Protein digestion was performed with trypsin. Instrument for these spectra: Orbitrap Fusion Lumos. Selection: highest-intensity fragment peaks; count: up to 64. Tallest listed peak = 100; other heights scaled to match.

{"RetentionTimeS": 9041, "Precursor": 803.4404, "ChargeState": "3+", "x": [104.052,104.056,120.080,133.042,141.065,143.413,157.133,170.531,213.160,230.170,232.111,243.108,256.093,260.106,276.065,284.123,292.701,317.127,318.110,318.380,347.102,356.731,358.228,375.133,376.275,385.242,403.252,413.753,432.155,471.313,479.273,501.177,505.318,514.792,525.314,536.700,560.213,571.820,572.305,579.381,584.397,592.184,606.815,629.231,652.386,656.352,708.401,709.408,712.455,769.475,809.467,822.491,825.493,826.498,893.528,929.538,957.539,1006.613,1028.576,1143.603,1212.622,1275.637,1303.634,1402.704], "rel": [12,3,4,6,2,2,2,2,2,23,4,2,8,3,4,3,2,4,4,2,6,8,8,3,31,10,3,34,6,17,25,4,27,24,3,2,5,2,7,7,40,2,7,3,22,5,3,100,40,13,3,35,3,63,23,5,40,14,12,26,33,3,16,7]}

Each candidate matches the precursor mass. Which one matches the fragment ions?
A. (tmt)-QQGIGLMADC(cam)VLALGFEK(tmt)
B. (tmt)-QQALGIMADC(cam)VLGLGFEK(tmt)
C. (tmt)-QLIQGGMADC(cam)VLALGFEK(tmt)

C, which is (tmt)-QLIQGGMADC(cam)VLALGFEK(tmt). b and y ions matched in the spectrum: 14 for A, 6 for B and 18 for C.

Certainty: 0.99
Marked peaks: {"imm. M": 104.052, "imm. F": 120.080, "imm. C(cam)": 133.042, "VL internal": 213.160, "tag ion": 230.170, "C(cam)V-CO internal": 232.111, "QGG internal": 243.108, "C(cam)V internal": 260.106, "DC(cam) internal": 276.065, "GGMA internal": 317.127, "MAD internal": 318.110, "ADC(cam) internal": 347.102, "b(1)": 358.228, "DC(cam)V internal": 375.133, "y(1)": 376.275, "b(2)": 471.313, "y(2)": 505.318, "b(3)": 584.397, "y(3)": 652.386, "y(4)": 709.408, "b(4)": 712.455, "b(5)": 769.475, "b(6)-NH3": 809.467, "y(5)": 822.491, "b(6)": 826.498, "y(6)": 893.528, "a(7)": 929.538, "b(7)": 957.539, "y(7)": 1006.613, "b(8)": 1028.576, "b(9)": 1143.603, "a(10)": 1275.637, "b(10)": 1303.634, "b(11)": 1402.704}